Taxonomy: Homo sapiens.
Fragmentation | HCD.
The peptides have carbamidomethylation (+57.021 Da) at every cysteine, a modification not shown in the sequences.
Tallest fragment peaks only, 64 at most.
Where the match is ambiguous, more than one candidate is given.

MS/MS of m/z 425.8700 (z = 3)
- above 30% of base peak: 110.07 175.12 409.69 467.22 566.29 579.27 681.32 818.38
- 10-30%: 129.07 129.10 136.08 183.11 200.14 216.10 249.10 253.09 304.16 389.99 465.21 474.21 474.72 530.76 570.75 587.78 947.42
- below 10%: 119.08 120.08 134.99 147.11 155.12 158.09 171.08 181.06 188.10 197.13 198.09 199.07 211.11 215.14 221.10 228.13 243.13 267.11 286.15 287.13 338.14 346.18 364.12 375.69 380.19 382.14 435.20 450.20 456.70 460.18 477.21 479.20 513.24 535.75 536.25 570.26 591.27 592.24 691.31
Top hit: TNLEHDVYER
Confidence in the match: very high
Mods: none
Precursor error: -0.8 ppm
Protein match: Histone deacetylase complex subunit SAP130 (SAP130, Q9H0E3)
Position in protein: 959-968
Order not shown by the fragments: none
Labelled peaks:
  409.69 y6^2
  681.32 y5
  467.22 y3
  579.27 y9-NH3^2
  818.38 y6
  566.29 y4
  110.07 H immonium
  175.12 y1
  530.76 y8^2
  216.10 b2
  465.21 y7-H2O^2
  587.78 y9^2
  136.08 Y immonium
  947.42 y7
  304.16 y2
  200.14 internal NL-CO
  253.09 internal HD
  474.21 y7^2
  249.10 internal EH-H2O
  215.14 internal LE-CO
  267.11 internal EH
  228.13 internal NL
  364.12 internal EHD-H2O
  380.19 internal LEH
  198.09 b2-H2O
  199.07 b2-NH3
  382.14 internal EHD
  450.20 y3-NH3
  158.09 y1-NH3
  243.13 internal LE
  188.10 a2
  287.13 y2-NH3
  286.15 y2-H2O